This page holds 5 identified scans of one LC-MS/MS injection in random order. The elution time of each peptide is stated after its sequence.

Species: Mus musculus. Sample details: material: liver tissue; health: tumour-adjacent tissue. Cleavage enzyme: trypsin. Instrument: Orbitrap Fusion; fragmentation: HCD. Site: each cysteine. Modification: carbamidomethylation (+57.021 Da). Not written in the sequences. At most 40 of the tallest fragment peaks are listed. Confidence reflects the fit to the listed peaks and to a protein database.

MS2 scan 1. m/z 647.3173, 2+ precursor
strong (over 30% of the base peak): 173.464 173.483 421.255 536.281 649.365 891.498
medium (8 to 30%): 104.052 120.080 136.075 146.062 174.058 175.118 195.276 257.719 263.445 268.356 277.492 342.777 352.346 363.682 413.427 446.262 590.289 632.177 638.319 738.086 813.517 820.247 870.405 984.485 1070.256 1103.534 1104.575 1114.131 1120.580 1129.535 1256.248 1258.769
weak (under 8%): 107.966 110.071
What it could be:
  [Acetyl]-MDNK[GG]LDVFR: confident
Fragment assignments: Imm-M at 104.052 | Imm-F at 120.080 | a1 at 146.062 | b1 at 174.058 | y1 at 175.118 | y3 at 421.255 | y4 at 536.281 | y5 at 649.365 | y6 at 891.498 | y8-17 at 1103.534 | y8 at 1120.580
RT (min): 28.7

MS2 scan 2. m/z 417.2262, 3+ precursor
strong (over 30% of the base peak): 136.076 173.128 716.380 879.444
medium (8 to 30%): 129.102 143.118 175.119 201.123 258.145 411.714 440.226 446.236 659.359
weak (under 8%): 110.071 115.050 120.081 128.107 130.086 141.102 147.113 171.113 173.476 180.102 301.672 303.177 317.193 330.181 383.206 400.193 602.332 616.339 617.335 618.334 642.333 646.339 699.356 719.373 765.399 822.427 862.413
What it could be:
  SLGLYGK[GG]NQR: confident
Fragment assignments: Imm-Y at 136.076 | int LG-28 at 143.118 | int LG at 171.113 | a2 at 173.128 | y1 at 175.119 | b2 at 201.123 | b3 at 258.145 | y2 at 303.177 | y4(2+) at 330.181 | y3-17 at 400.193 | y6(2+) at 440.226 | y4-17 at 642.333 | y4 at 659.359 | y5-17 at 699.356 | y5 at 716.380 | y6-17 at 862.413 | y6 at 879.444
RT (min): 8.6

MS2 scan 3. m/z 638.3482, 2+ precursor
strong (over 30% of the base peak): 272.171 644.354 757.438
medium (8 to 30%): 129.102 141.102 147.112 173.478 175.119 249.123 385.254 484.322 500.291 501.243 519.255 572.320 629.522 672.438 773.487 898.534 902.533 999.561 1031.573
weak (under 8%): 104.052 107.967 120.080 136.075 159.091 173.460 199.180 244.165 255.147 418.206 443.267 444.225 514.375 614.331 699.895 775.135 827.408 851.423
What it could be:
  EFK[GG]LCVIPR: confident
Fragment assignments: Imm-F at 120.080 | y1 at 175.119 | a2 at 249.123 | y2-17 at 255.147 | y2 at 272.171 | y3 at 385.254 | y4 at 484.322 | y7(2+) at 500.291 | b3-18 at 501.243 | b3 at 519.255 | b4-18 at 614.331 | y5 at 644.354 | y6 at 757.438
RT (min): 25.8

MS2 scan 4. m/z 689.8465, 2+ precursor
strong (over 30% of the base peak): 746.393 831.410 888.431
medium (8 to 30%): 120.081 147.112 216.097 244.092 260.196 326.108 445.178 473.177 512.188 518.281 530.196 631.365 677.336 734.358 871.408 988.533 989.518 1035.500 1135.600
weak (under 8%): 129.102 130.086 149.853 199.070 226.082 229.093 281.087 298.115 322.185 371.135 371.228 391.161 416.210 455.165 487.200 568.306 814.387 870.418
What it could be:
  NEFK[GG]DIEEIK: confident
Fragment assignments: Imm-F at 120.081 | y1-18 at 129.102 | y1-17 at 130.086 | y1 at 147.112 | a2 at 216.097 | b2-18 at 226.082 | b2 at 244.092 | y2 at 260.196 | y3-18 at 371.228 | b3 at 391.161 | int DIEE at 487.200 | y4 at 518.281 | y8(2+) at 568.306 | y5 at 631.365 | y6 at 746.393 | y7 at 988.533 | y8 at 1135.600
Apparently also in the isolation window: GGGGNFGPGPGSNFR, charge 2, m/z 689.32; its peaks: b4 at 229.093 | y2 at 322.185 | y6 at 677.336 | y7 at 734.358 | y8 at 831.410 | y9 at 888.431 | y10 at 1035.500
RT (min): 17.7

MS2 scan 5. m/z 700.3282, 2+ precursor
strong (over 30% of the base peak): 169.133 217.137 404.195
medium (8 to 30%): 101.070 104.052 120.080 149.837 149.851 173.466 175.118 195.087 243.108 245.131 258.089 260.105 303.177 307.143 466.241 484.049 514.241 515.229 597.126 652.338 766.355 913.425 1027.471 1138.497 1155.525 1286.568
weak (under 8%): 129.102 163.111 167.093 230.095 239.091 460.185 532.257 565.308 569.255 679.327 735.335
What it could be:
  IMQNFSFQPCK: confident
Fragment assignments: Imm-Q at 101.070 | Imm-M at 104.052 | Imm-F at 120.080 | y1-18 at 129.102 | a2 at 217.137 | int PC-28 at 230.095 | int QN at 243.108 | b2 at 245.131 | int PC at 258.089 | int MQ at 260.105 | y2 at 307.143 | y3 at 404.195 | y8(2+) at 514.241 | y4-17 at 515.229 | y4 at 532.257 | y9-18(2+) at 569.255 | y5 at 679.327 | y6 at 766.355 | y7 at 913.425 | y8 at 1027.471 | y9-17 at 1138.497 | y9 at 1155.525 | y10 at 1286.568
RT (min): 24.0